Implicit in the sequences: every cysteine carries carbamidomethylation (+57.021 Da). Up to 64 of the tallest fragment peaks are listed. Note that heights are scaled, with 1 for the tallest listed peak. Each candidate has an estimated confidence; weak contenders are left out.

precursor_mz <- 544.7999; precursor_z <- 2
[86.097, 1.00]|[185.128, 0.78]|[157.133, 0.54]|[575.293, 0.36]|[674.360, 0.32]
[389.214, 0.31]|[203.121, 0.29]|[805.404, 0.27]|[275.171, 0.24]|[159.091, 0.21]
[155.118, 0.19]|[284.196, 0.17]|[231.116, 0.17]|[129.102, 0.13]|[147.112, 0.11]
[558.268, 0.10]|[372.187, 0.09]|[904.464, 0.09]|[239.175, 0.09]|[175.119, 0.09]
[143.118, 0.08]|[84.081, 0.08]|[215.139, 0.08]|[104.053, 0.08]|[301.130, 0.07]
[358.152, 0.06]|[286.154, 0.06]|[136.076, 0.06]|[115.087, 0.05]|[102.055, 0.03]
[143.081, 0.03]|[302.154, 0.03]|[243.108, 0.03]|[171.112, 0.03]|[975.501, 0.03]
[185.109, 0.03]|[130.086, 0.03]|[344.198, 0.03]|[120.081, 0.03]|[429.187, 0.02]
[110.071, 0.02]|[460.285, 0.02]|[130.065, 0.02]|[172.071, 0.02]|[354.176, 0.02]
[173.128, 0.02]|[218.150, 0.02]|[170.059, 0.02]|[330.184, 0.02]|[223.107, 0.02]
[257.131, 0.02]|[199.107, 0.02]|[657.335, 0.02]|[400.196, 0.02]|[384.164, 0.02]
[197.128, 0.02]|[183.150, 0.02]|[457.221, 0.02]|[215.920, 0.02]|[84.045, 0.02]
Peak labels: {"imm K-NH3": 84.081, "imm L/I": 86.097, "imm M": 104.053, "y1-H2O": 129.102, "y1-NH3": 130.086, "internal-AV-CO": 143.118, "y1": 147.112, "a2": 157.133, "imm W": 159.091, "internal-AV": 171.112, "internal-NG": 172.071, "b2": 185.128, "internal-VM-CO": 203.121, "y2": 218.150, "internal-VM": 231.116, "internal-NGA": 243.108, "y3": 275.171, "b3": 284.196, "internal-VW": 286.154, "internal-WN": 301.130, "internal-AVM": 302.154, "internal-VMV": 330.184, "internal-WNG": 358.152, "y4-NH3": 372.187, "y4": 389.214, "internal-VWN": 400.196, "internal-WNGA": 429.187, "internal-VWNG": 457.221, "y5-NH3": 558.268, "y5": 575.293, "y6-NH3": 657.335, "y6": 674.360, "y7": 805.404, "y8": 904.464, "y9": 975.501}
Top candidate: LAVMVWNGAK (99%)
Modified residues: none
Theoretical neutral mass: 1087.5848 Da
Matched intensity: 86%
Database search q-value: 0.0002
Measured neutral mass: 1087.585 Da
Stretches of unproven order: none

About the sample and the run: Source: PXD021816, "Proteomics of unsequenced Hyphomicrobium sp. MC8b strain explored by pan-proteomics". organism=Hyphomicrobium sp. MC8b. The sample: strain: MC8b; material: cells; medium: mineral minimal medium; time: exponential phase; genome: PRJEB40967. Digestion: trypsin. For these measurements the instrument was Q Exactive HF.